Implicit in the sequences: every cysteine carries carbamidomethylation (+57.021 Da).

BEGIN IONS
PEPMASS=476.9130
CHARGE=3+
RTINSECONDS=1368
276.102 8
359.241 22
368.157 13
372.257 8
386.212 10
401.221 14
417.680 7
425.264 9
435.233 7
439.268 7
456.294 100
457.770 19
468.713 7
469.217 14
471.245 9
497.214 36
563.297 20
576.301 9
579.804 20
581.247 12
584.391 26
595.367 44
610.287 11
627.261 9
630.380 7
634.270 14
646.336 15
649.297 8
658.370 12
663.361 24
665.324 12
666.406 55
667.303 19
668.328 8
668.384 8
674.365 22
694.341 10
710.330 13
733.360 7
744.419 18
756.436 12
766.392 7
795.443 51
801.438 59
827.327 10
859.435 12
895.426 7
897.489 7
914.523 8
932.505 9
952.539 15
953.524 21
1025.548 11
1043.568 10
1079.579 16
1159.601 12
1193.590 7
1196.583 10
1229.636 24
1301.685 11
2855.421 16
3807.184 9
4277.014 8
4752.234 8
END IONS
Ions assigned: {"417.680": "b7 2+", "425.264": "y3", "469.217": "a4", "497.214": "b4", "595.367": "y5", "634.270": "b5", "646.336": "y11 2+", "666.406": "y6", "795.443": "y7", "932.505": "y8", "1079.579": "y9"}
Plausible peptides:
- HPDFHEAGLIHR (prob. 99%)
Modifications: none; Elemental formula: C64H93N21O17; Theoretical neutral mass: 1427.7058 Da; Neutral mass: 1427.717 Da; Order not shown by the fragments: P2-D3, G8-L9, I10-R12

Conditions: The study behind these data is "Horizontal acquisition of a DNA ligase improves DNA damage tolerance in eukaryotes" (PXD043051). Derived from Adineta vaga. The sample: material: whole animal soluble protein extract. Proteolysis was carried out with trypsin. MS instrument: timsTOF Pro.